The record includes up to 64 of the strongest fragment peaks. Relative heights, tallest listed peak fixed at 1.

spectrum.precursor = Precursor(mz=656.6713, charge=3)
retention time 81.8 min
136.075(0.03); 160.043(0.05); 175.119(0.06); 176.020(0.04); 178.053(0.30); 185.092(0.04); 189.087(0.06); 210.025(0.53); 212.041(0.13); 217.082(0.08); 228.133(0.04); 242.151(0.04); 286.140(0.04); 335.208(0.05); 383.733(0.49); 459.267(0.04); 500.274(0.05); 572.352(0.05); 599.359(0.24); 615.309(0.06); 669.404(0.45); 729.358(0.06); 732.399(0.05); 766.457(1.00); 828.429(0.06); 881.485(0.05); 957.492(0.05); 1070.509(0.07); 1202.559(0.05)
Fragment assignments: {"766.457": "y7+", "383.733": "y7++", "669.404": "y6+", "217.082": "b2+", "1070.509": "b10-NH3+", "828.429": "b8+", "175.119": "y1+", "615.309": "b6+", "189.087": "a2+", "729.358": "b7+", "881.485": "y8+", "335.208": "y6++", "1202.559": "b11+", "572.352": "y5+", "228.133": "internal-VQ", "459.267": "y4+"}
Candidates: {"TDGNKVNVQMDPPLANVR": "99%"}
Explained intensity: 63%
Backbone bonds with an ion: 10 of 17
Source protein: Probable D-alanyl-D-alanine carboxypeptidase (PA3047, Q9HZG1)
Residues: 191-208
Species: Pseudomonas aeruginosa
Observed mass: 1966.992 Da
Residues the ladder does not order: T1-D2, G3-V6, Q9-M10, A15-V17

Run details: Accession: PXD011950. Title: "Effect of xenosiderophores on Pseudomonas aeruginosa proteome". The sample originates from Pseudomonas aeruginosa PAO1. Cells lysed by sonication; protein precipitated with ammonium acetate in methanol, reduced, alkylated and digested with trypsin; nanoLC-MS/MS on an EASY-nLC 1000 with a Q Exactive Plus, label-free shotgun proteomics. Experimental condition: strain: PAO1; material: cell lysate; medium: iron-starvation medium. Cleavage enzyme: trypsin.